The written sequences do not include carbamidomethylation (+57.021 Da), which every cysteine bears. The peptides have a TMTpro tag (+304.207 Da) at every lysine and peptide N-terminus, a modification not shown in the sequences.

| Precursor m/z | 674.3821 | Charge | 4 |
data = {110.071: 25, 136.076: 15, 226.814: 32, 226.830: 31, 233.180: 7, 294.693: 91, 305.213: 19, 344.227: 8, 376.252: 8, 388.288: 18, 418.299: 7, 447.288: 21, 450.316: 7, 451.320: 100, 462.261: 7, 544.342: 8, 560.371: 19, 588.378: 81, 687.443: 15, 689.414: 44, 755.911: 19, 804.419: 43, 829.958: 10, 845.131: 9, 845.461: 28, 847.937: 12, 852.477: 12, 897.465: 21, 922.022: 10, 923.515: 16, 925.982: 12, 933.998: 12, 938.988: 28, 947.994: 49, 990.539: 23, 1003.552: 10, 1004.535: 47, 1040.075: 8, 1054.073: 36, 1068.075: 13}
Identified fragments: imm(H) at 110.071 | imm(Y) at 136.076 | y_2++ at 294.693 | cleaved tag at 305.213 | y_3++ at 344.227 | b_1 at 376.252 | b_2 at 447.288 | y_1 at 451.320 | y_7++ at 544.342 | b_3 at 560.371 | y_2 at 588.378 | y_3 at 687.443 | b_4 at 689.414 | b_12++ at 804.419 | y_12++ at 829.958 | b_13++ at 847.937 | b_5 at 852.477 | b_14++ at 897.465 | y_14++ at 922.022 | b_6 at 923.515 | b_15-H2O++ at 938.988 | b_15++ at 947.994 | y_15++ at 1003.552 | b_16++ at 1004.535 | b_17++ at 1054.073 | y_16++ at 1068.075
Putative peptide: AAIEYAIANDRDSVTLVHK, very strong
Monoisotopic mass: 2693.4998 Da; Mass error: -0.2 ppm; Share of listed intensity explained: 78%; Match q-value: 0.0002; Precursor neutral mass: 2693.499 Da; Order not fixed by the main ion series: A8-D12

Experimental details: The digestion used trypsin. Instrument = Orbitrap Fusion Lumos.